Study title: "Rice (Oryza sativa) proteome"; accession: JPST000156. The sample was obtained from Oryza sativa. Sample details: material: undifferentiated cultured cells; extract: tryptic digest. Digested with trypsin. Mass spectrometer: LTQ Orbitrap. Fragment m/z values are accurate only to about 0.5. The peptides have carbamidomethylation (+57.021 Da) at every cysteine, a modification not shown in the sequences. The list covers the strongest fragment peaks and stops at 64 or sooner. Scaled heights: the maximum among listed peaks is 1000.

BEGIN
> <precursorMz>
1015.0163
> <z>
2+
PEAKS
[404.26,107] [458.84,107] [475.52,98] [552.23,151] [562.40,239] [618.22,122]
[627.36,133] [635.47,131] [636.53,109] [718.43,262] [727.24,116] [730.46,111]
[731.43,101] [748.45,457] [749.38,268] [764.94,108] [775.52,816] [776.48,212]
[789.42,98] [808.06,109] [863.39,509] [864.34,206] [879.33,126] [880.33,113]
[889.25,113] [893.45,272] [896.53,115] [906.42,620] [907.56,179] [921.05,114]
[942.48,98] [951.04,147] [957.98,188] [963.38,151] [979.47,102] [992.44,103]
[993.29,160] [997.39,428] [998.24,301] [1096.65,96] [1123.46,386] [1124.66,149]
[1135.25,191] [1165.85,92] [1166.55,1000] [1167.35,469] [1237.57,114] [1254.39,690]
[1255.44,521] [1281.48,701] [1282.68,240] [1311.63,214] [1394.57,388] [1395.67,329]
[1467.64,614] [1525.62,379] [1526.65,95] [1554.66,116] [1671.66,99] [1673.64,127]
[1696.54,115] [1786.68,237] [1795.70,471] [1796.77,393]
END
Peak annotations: 404.26 y4; 562.40 y6 +SA; 718.43 y8 +GV; 775.52 y9 +G; 906.42 y10 +M; 1166.55 y12 +FL; 1281.48 y13 +D; 1394.57 y14 +I; 1525.62 y15 +M; 1786.68 y17 +NF; 957.98 y18 2+ +K; 635.47 b6; 748.45 b7 +I; 863.39 b8 +D; 1123.46 b10 +FL; 1254.39 b11 +M; 1311.63 b12 +G; 1467.64 b14 +GV; 1554.66 b15 +S; 1696.54 b17 +AA; 1795.70 b18 +V; 618.22 b6-NH3; 730.46 b7-H2O; 992.44 b9-H2O; 993.29 b9-NH3; 1237.57 b11-NH3; 749.38 b7 isotope; 776.48 y9 isotope; 864.34 b8 isotope; 907.56 y10 isotope; 1124.66 b10 isotope; 1255.44 b11 isotope; 1282.68 y13 isotope; 1395.67 y14 isotope; 1526.65 y15 isotope; 1796.77 b18 isotope
Best candidate: GGKNFMIDFLMGGVSAAVSK (firm)
Modified residues: none
Formula: C90H145N23O26S2
Monoisotopic mass: 2028.0173 Da
Share of listed intensity explained: 73%
Species: Oryza sativa
Measured neutral mass: 2028.018 Da